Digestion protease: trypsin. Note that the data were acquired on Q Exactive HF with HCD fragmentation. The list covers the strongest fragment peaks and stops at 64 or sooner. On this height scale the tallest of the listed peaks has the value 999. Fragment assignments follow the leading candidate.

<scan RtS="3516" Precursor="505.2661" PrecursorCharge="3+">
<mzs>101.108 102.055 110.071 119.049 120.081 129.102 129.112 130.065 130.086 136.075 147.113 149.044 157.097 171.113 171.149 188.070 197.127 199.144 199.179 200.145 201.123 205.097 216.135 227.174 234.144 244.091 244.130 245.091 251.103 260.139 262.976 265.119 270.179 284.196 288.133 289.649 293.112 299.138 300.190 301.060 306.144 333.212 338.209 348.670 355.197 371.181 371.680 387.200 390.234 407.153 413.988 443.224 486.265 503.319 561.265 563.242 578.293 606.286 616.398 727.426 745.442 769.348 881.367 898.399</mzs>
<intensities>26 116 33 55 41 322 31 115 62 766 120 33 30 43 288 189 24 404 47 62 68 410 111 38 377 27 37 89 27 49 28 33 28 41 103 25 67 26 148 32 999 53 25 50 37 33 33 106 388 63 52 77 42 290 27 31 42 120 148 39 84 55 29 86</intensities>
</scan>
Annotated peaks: y1+ 147.113; y2+ 234.144; y3+ 333.212; y4+ 390.234; y5+ 503.319; y6+ 616.398; y7+ 745.442; b4+ 443.224; b5+ 606.286; b6+ 769.348; b7+ 898.399; y1-H2O+ 129.102; y1-NH3+ 130.086; y2-H2O+ 216.135; y6-NH3++ 300.190; y7-H2O+ 727.426; b7-NH3+ 881.367; a5+ 578.293; int GVS 244.130; int LGV 270.179; int ILG 284.196; int QDY 407.153; K immonium 101.108; E immonium 102.055; Y immonium 136.075
Candidate: AKQDYYEILGVSK, 99%
Mods: none
Elemental formula: C69H108N16O22
Monoisotopic mass: 1512.7824 Da
Precursor error: -3.9 ppm
Cleavages seen: 9 of 12
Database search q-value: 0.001